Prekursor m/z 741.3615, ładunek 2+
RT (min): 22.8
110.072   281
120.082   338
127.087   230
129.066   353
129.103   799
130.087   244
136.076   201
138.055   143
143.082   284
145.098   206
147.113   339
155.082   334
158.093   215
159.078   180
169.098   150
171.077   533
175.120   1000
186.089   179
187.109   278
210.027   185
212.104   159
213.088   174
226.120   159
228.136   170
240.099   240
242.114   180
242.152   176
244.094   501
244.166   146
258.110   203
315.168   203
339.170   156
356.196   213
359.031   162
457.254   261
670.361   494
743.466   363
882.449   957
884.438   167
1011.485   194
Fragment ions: 175.120 [y1 +R], 457.254 [y4 +PQG], 670.361 [y6 +VN], 882.449 [y8 +PD], 1011.485 [y9 +E], 129.066 [b2 +GA], 244.094 [b3 +D], 158.093 [y1-17]
Candidate: GADVQEPDVNPQGR
Match confidence: 99%
PTMs: none; Calculated mass: 1480.6906 Da; Precursor error: +12.0 ppm; Cleavages seen: 7 of 13; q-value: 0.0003

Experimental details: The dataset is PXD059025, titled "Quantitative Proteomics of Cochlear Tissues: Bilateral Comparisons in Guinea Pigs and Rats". Organisms in this study: Rattus norvegicus and Cavia porcellus. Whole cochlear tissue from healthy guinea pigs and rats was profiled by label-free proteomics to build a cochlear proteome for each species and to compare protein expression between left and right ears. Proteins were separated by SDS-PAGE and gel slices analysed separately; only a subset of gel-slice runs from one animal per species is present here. Sample details: run type: fraction series; material: cochlea (whole tissue); health: healthy; extract: SDS-PAGE in-gel trypsin digest; fraction: gel slice 2. Proteolysis was carried out with trypsin. Run on Q Exactive, fragmented with HCD.